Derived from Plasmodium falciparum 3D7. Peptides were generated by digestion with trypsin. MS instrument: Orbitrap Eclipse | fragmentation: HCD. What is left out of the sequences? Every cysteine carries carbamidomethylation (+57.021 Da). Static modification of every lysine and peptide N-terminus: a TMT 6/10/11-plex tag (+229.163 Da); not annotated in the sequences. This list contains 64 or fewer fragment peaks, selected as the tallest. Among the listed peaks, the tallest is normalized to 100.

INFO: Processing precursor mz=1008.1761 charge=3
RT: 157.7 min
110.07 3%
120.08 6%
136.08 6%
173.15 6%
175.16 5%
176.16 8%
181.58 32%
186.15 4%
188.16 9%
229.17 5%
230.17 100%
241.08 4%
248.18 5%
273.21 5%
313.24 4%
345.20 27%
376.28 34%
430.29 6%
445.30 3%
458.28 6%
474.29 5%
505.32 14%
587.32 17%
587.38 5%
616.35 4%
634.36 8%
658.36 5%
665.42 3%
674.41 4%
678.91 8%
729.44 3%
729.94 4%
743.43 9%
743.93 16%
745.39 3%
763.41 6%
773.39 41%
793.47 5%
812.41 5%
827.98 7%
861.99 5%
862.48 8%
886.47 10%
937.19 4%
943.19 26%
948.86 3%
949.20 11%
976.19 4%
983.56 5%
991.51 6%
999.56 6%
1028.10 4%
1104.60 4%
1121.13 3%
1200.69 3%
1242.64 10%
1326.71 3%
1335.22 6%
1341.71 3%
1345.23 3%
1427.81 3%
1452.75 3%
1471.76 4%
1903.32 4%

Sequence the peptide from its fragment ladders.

From precursor m/z 1008.1761 and charge 3+, the neutral mass comes to 3021.506 Da.

With water plus a proton (19.018) as the starting point, the y ladder from the C-terminus reads:
y1 376.28: +357.26 = K(+229.16)
y2 505.32: +129.04 = E
y3 634.36: +129.04 = E
y4 763.41: +129.05 = E
y5 862.48: +99.07 = V
y6 991.51: +129.03 = E
y7 1104.60: +113.09 = L/I
Interval from the last y ion to the full peptide (MH+): 1917.91 = an unread stretch

b series, N-terminal end first, starting from the mass of a proton (1.007):
b1 345.20: +344.19 = D with the terminal +229.16
b2 458.28: +113.08 = L/I
b3 587.32: +129.04 = E
b4 658.36: +71.04 = A
b5 773.39: +115.03 = D
b6 886.47: +113.08 = L/I
b7 999.56: +113.09 = L/I

Joining the ladders at b 999.56 and y 1104.60: 919.36 = an unread stretch

Partial sequence: DLEADLL{919.36}LEVEEEK. Leu and Ile weigh the same, so both are written L.

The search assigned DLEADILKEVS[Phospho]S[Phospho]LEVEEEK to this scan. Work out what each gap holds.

919.36 = K[TMT6plex]EVS[Phospho]S[Phospho] (calculated 919.366)
Whole peptide: calculated 3021.506 Da, measured 3021.506.

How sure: very strong, 99%
What each peak is:
cleaved tag	230.17
b5	773.39
y1	376.28
b1	345.20
b3	587.32
y2	505.32
b6	886.47
b9^2	743.43
y3	634.36
b8^2	678.91
y5	862.48
b7	999.56
y4	763.41
a2	430.29
b2	458.28
y6	991.51
b4	658.36
y7	1104.60
y3-H2O	616.35
y4-H2O	745.39